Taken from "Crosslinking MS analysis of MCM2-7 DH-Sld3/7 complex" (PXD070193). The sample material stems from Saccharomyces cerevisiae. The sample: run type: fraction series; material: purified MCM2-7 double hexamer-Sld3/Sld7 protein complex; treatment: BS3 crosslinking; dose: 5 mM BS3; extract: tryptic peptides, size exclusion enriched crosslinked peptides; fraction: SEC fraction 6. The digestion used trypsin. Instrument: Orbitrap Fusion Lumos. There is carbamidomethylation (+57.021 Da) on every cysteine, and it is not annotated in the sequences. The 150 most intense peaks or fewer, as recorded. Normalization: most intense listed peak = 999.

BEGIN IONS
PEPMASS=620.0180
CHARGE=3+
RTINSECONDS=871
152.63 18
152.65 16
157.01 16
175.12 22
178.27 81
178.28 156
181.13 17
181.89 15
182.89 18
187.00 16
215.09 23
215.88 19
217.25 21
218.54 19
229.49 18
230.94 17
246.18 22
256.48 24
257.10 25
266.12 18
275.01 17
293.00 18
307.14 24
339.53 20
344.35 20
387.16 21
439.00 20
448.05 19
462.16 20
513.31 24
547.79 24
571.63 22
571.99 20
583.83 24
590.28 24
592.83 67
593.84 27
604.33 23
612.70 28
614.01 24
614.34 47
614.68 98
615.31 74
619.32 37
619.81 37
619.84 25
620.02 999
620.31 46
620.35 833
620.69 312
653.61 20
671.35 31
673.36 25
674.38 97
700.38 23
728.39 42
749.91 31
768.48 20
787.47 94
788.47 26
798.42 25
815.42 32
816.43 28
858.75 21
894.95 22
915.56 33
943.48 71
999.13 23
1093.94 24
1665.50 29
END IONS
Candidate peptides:
1) LRESEISQKLTNVNVK | almost certain
PTMs: none; Elemental formula: C79H140N24O27; Mass error: +0.1 ppm; Explained intensity: 71%; Organism: Saccharomyces cerevisiae
Fragment ions: 246.18 (y2), 513.31 (y9-H2O²⁺), 583.83 (b10-H2O²⁺), 592.83 (b10²⁺), 614.01 (p-H2O³⁺), 614.34 (p-NH3³⁺), 614.68 (p-NH3³⁺ M+1), 615.31 (b5), 620.02 (p³⁺), 620.35 (p³⁺ M+1), 620.69 (p³⁺ M+2), 674.38 (y6), 700.38 (b12²⁺), 728.39 (b6), 749.91 (b13²⁺), 787.47 (y7), 788.47 (y7 M+1), 798.42 (b14-NH3²⁺), 815.42 (b7), 816.43 (b7 M+1), 915.56 (y8), 943.48 (b8)